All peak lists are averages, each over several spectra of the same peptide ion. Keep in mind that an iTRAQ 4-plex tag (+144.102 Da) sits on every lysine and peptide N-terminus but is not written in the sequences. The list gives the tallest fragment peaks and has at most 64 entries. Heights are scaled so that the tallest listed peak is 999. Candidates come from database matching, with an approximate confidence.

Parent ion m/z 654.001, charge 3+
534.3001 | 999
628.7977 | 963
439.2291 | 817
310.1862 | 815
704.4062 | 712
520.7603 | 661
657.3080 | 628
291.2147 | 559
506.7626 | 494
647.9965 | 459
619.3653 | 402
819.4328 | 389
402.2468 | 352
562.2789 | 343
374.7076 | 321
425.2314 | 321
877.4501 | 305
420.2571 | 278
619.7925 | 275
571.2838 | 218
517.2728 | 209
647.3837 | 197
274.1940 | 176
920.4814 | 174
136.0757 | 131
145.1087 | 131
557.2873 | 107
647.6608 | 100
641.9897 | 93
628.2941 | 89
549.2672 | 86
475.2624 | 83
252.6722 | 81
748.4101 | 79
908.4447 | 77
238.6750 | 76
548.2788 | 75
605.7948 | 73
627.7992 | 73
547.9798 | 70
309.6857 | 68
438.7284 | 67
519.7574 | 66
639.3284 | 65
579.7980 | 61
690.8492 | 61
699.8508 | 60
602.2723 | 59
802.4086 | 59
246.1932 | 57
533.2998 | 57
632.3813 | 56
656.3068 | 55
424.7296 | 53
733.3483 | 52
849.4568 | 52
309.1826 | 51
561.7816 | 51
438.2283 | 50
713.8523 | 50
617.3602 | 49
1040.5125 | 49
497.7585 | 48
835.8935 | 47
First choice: SKDEEYTDGLNEK
Probability: 0.99
Not ruled out: none close
Modified residues: only the fixed ones
Chemical formula: C75[13C]9H134N19[15N]3O31
What each peak is:
- 136.0757: immonium Y
- 145.1087: tag ion
- 252.6722: b(2)++
- 291.2147: y(1)
- 310.1862: b(3)++
- 374.7076: b(4)++
- 402.2468: y(2)-H2O
- 420.2571: y(2)
- 439.2291: b(5)++
- 517.2728: y(3)-NH3
- 520.7603: b(6)++
- 534.3001: y(3)
- 562.2789: b(7)-H2O++
- 571.2838: b(7)++
- 619.3653: b(3)
- 619.7925: b(8)-H2O++
- 628.7977: b(8)++
- 647.3837: y(4)
- 647.9965: parent-H2O+++
- 657.3080: b(9)++
- 704.4062: y(5)
- 713.8523: b(10)++
- 748.4101: b(4)
- 802.4086: y(6)-NH3
- 819.4328: y(6)
- 849.4568: a(5)
- 877.4501: b(5)
- 920.4814: y(7)
- 1040.5125: b(6)

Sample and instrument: The analysed material came from Plasmodium falciparum. Tandem mass spectra were obtained by HCD.